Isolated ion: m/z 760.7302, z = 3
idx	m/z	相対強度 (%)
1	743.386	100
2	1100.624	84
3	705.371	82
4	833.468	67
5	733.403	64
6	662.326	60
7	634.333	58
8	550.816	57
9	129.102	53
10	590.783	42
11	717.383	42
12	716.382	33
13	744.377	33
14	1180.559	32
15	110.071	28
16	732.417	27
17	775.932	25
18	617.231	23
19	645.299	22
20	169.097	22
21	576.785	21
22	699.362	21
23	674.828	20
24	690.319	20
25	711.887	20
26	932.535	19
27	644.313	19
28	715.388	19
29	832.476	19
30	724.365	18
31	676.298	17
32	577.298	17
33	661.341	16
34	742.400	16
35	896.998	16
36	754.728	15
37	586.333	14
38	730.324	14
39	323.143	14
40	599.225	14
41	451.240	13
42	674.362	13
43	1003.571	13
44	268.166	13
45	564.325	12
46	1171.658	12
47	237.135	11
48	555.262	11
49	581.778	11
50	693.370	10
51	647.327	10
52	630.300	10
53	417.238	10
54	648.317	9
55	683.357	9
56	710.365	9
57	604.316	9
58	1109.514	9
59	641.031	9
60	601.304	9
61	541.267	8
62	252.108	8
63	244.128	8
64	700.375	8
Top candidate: (+42.01)-SDDKELKGGHAPAVKAGGMRIT
Probability correct: 99%
Other candidates: none
Chemical formula: C96H162N30O32S
Theoretical neutral mass: 2279.1692 Da
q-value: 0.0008
Protein's organism: Diaphorina citri
Order not shown by the fragments: S1-D3, G8-H10, G17-T22
Matched peaks:
m/z 110.071: imm. H
m/z 169.097: internal AP
m/z 244.128: internal DK
m/z 252.108: internal GGH
m/z 268.166: internal PAV
m/z 417.238: y8++
m/z 550.816: y11++
m/z 555.262: b10++
m/z 581.778: b11-H2O++
m/z 586.333: y12++
m/z 590.783: b11++
m/z 599.225: b5-H2O
m/z 630.300: b12-H2O++
m/z 634.333: y6
m/z 641.031: y19+++
m/z 674.362: y14-H2O++
m/z 674.828: b13++
m/z 705.371: y7
m/z 711.887: y15++
m/z 724.365: b14++
m/z 730.324: b6
m/z 754.728: precursor-H2O+++
m/z 775.932: y16++
m/z 832.476: y17++
m/z 833.468: y8
m/z 896.998: y18++
m/z 932.535: y9
m/z 1003.571: y10
m/z 1100.624: y11
m/z 1109.514: b10
m/z 1171.658: y12
m/z 1180.559: b11

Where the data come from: The analysed material came from Diaphorina citri. Digestion protocol: none (no protease). Spectrometer: Orbitrap Fusion Lumos.